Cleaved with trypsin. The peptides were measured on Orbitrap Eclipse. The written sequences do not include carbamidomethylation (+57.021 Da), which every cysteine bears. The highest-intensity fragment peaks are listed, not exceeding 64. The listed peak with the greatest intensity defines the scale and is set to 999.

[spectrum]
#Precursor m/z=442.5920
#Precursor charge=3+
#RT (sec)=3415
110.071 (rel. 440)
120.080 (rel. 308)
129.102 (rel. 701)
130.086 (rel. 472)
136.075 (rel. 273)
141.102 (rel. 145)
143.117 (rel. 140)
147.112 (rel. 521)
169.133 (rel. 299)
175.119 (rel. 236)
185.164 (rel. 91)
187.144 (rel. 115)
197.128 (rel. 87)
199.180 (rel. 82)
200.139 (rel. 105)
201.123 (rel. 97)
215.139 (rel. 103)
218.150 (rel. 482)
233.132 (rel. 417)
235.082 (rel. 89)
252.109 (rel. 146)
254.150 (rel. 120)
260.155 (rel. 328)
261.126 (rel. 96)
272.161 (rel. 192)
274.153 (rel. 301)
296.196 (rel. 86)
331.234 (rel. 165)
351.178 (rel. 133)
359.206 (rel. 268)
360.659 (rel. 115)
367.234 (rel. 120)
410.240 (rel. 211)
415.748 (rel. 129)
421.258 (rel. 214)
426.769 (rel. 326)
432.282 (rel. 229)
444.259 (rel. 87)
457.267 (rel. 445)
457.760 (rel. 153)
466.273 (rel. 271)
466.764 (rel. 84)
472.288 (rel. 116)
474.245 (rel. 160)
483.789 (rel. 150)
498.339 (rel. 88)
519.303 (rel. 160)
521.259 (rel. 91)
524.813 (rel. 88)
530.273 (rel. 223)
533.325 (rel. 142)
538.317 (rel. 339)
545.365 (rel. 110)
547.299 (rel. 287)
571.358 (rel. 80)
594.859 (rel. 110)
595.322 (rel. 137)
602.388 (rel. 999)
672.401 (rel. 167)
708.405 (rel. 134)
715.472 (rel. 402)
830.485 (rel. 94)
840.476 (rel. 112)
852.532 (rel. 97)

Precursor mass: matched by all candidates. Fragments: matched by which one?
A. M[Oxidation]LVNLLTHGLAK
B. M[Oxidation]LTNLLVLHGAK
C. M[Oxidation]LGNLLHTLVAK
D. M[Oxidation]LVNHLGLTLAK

D. Ion matches (b and y): 9 for A, 4 for B, 4 for C and 12 for D.

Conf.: very high, 99%
Peak identities:
- y6, 602.388
- y1-H2O, 129.102
- y1, 147.112
- y2, 218.150
- y1-NH3, 130.086
- Imm-H, 110.071
- a2, 233.132
- y7, 715.472
- y8(2+), 426.769
- b5-CH4SO, 547.299
- y4, 432.282
- parent-CH4SO(3+), 421.258
- b4-CH4SO, 410.240
- GLT internal, 272.161
- y3, 331.234
- y9(2+), 483.789
- y10(2+), 533.325
- VNH internal, 351.178
- GLT-H2O internal, 254.150
- y5, 545.365
- y2-H2O, 200.139
- y2-NH3, 201.123
- y8, 852.532
- b2, 261.126
- b8-CH4SO, 830.485
- y10-NH3(2+), 524.813
- b2-CH4SO, 197.128
- b3-CH4SO, 296.196